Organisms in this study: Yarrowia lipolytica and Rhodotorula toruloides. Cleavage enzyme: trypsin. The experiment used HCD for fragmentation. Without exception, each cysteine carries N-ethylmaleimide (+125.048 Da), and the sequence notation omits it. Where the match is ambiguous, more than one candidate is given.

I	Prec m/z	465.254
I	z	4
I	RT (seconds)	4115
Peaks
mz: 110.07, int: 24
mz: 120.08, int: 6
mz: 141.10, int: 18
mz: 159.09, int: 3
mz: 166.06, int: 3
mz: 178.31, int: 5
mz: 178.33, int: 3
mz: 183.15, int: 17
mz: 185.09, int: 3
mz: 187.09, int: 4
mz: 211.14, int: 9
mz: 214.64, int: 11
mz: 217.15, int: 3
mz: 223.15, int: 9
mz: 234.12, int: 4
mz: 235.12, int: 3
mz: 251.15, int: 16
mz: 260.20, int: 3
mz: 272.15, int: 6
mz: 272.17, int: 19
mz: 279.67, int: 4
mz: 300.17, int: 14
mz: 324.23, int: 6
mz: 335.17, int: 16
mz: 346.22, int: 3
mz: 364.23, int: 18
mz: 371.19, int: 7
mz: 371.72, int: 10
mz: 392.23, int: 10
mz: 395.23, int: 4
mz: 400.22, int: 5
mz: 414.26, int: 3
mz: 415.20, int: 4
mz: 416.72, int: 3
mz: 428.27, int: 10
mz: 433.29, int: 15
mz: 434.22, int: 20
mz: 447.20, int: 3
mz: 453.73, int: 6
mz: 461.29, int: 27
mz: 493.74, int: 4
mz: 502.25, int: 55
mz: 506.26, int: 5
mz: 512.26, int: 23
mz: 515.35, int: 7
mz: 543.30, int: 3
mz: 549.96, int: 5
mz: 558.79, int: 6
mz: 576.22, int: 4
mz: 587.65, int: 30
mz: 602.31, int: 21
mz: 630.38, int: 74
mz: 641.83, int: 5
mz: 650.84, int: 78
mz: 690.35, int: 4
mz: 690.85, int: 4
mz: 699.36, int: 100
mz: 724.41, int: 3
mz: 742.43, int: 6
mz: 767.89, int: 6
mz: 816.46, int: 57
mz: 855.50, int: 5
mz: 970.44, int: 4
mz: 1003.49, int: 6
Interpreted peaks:
y2	272.17
y3	428.27
y3²⁺	214.64
y4	543.30
y7²⁺	453.73
y8	1003.49
y8²⁺	502.25
y8³⁺	335.17
y9²⁺	558.79
y10²⁺	602.31
y11²⁺	650.84
y11³⁺	434.22
y12²⁺	699.36
y13²⁺	767.89
y13³⁺	512.26
y14³⁺	549.96
y15³⁺	587.65
b2	211.14
b3	324.23
b4	461.29
b5²⁺	279.67
b7	742.43
b7²⁺	371.72
b8	855.50
y8-NH3²⁺	493.74
y11-H2O²⁺	641.83
y12-H2O²⁺	690.35
y12-NH3²⁺	690.85
b7-H2O	724.41
a2	183.15
a4	433.29
internal-PS	185.09
internal-LH-CO	223.15
internal-HP	235.12
internal-LH	251.15
internal-LLH	364.23
internal-PPSL	395.23
internal-PSFED	576.22
imm. H	110.07
imm. F	120.08
Interpretation: PLLHPPSLPSFEDRPR
Reliability: secure, 99%
PTMs: none; Intensity explained: 71%; Taxon: Rhodotorula toruloides; Observed mass: 1856.987 Da